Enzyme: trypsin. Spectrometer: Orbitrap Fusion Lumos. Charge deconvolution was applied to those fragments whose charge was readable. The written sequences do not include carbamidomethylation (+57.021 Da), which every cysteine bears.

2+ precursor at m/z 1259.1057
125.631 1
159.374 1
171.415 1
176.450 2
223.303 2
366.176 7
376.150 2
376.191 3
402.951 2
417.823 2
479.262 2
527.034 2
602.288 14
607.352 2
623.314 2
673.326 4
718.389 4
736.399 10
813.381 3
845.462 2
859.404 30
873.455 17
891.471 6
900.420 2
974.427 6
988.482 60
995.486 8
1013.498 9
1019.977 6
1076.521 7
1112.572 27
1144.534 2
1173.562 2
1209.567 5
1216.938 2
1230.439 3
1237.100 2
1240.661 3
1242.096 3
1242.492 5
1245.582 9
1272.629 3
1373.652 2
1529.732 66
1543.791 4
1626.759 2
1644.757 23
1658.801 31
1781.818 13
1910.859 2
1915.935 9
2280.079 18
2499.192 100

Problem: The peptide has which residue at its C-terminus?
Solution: R, that is, arginine.

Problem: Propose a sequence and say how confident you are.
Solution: VHELKEHN(+0.98)GQVTGIDWAPESNR (prob. 0.99)

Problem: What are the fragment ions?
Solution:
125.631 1 none
159.374 1 none
171.415 1 none
176.450 2 none
223.303 2 none
366.176 7 b3
376.150 2 none
376.191 3 y3
402.951 2 none
417.823 2 none
479.262 2 b4
527.034 2 none
602.288 14 y5
607.352 2 b5
623.314 2 none
673.326 4 y6
718.389 4 b6-H2O
736.399 10 b6
813.381 3 none
845.462 2 a7
859.404 30 y7
873.455 17 b7
891.471 6 none
900.420 2 none
974.427 6 y8
988.482 60 b8
995.486 8 none
1013.498 9 none
1019.977 6 y18++
1076.521 7 y19++
1112.572 27 none
1144.534 2 y10
1173.562 2 b10
1209.567 5 y21++
1216.938 2 none
1230.439 3 none
1237.100 2 none
1240.661 3 none
1242.096 3 none
1242.492 5 none
1245.582 9 y11
1272.629 3 b11
1373.652 2 none
1529.732 66 y14
1543.791 4 b14
1626.759 2 y15-H2O
1644.757 23 y15
1658.801 31 b15
1781.818 13 y16
1910.859 2 y17
1915.935 9 b17
2280.079 18 none
2499.192 100 none